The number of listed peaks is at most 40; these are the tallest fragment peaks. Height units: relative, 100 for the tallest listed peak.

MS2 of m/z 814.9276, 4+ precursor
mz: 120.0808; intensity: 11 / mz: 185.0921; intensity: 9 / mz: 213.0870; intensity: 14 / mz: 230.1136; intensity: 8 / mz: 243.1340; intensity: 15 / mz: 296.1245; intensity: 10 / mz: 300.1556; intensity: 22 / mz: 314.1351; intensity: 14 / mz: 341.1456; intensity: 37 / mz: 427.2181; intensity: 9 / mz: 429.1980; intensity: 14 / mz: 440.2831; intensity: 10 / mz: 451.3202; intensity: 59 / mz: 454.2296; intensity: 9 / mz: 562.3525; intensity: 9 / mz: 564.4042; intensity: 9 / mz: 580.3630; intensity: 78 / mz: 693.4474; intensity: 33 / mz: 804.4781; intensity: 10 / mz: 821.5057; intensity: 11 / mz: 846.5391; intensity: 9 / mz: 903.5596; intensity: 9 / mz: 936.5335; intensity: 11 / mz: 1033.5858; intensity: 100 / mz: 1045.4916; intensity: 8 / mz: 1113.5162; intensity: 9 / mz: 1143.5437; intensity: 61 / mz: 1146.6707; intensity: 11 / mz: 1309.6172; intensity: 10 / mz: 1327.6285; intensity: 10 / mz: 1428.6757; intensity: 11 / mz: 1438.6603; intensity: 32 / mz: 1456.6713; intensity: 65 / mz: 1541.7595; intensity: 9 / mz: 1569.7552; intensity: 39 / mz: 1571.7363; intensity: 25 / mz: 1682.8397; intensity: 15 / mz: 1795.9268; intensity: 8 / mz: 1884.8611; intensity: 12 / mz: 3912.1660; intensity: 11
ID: ADLEPESFRPNLSDPSELLLPDQIEK(+304.21)
Estimated confidence: 0.90
Competing matches: none found
Molecular formula: C138[13C]7H231N33[15N]2O49
Monoisotopic mass: 3255.6835 Da
Intensity explained: 62%
Cleavages seen: 12 of 25
Protein's organism: Rattus norvegicus
Neutral mass: 3255.681 Da
Order not fixed by the main ion series: A1-L3, P5-R9, P10-D14, P15-E17
Assignments:
mz,ion
120.08,F immonium
185.09,internal PS
213.09,internal DP
243.13,internal LE
296.12,internal PES-H2O
300.16,b3
314.14,internal PES
341.15,internal PDQ
427.22,internal PSEL
429.20,b4
451.32,y1
454.23,internal LPDQ
562.35,y2-H2O
580.36,y2
693.45,y3
804.48,y4-NH3
821.51,y4
936.53,y5
1033.59,y6
1045.49,b9
1146.67,y7
1571.74,b14
1884.86,b17

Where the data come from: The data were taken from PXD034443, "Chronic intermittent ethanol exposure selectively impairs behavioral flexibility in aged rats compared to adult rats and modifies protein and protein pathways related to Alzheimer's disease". Source organism: Rattus norvegicus. Conditions of this sample: material: hippocampus; time: young adult (8 weeks old at start); tmt mix: ethanol gavage and water gavage rats; fraction: 14. The protease used was trypsin. MS used: Q Exactive HF.